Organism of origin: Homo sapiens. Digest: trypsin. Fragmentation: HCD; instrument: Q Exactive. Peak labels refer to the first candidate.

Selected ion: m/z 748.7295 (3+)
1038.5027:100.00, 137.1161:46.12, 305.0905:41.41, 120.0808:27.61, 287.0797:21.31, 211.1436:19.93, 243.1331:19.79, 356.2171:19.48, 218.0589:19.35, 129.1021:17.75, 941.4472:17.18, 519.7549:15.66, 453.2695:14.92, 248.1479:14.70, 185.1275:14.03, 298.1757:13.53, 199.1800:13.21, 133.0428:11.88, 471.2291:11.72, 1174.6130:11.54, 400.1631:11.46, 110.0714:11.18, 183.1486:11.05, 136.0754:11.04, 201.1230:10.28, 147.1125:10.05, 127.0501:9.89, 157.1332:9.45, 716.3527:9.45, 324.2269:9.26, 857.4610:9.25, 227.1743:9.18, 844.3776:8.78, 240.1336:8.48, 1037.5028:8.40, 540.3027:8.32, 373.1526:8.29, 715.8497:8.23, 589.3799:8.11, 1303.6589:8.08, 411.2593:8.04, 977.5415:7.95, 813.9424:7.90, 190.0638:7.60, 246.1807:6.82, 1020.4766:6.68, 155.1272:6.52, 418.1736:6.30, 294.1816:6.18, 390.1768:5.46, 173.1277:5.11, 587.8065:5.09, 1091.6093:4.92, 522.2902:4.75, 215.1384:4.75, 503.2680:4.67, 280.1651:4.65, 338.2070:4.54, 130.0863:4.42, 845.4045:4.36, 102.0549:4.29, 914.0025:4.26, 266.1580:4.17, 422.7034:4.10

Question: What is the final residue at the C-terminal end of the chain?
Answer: Arginine, i.e. R.

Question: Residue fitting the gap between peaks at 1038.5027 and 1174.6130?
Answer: It works out to 136.1103, which fits lysine (K) with a heavy SILAC label (residue mass 136.1092).

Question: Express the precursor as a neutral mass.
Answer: M = (m/z − 1.00728) × 3 = 2243.167 Da.

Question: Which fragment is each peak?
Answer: 185.1275 (y1 +R[+10.0083]); 422.7034 (y7++); 941.4472 (y8 +P); 471.2291 (y8++); 1038.5027 (y9 +P); 519.7549 (y9++); 1174.6130 (y10 +K[+8.0142]); 587.8065 (y10++); 1303.6589 (y11 +E); 813.9424 (y14++ +PLL); 857.4610 (y15++ +S); 914.0025 (y16++ +L); 218.0589 (b2 +C[+57.0215]G); 305.0905 (b3 +S); 418.1736 (b4 +L); 287.0797 (b3-H2O); 400.1631 (b4-H2O); 133.0428 (a1); 190.0638 (a2); 390.1768 (a4); 173.1277 (int. SL-CO); 183.1486 (int. PL-CO); 199.1800 (int. LL-CO); 201.1230 (int. SL); 211.1436 (int. PL); 215.1384 (int. LE-CO); 227.1743 (int. LL); 243.1331 (int. LE); 248.1479 (int. EK[+8.0142]-H2O); 266.1580 (int. EK[+8.0142]); 280.1651 (int. LSP-H2O); 298.1757 (int. LSP); 324.2269 (int. PLL); 338.2070 (int. LLE-H2O); 356.2171 (int. LLE); 411.2593 (int. LLSP); 453.2695 (int. PLLE); 589.3799 (int. PLLEK[+8.0142]); 102.0549 (imm E)

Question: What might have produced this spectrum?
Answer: C[+57.0215]GSLLSPLLEK[+8.0142]PPPSWSAMR[+10.0083] [confident]

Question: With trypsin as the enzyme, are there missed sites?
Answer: No.

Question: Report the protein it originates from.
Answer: DNA-directed RNA polymerase I subunit RPA2 (POLR1B, Q9H9Y6), residues 1073 to 1092.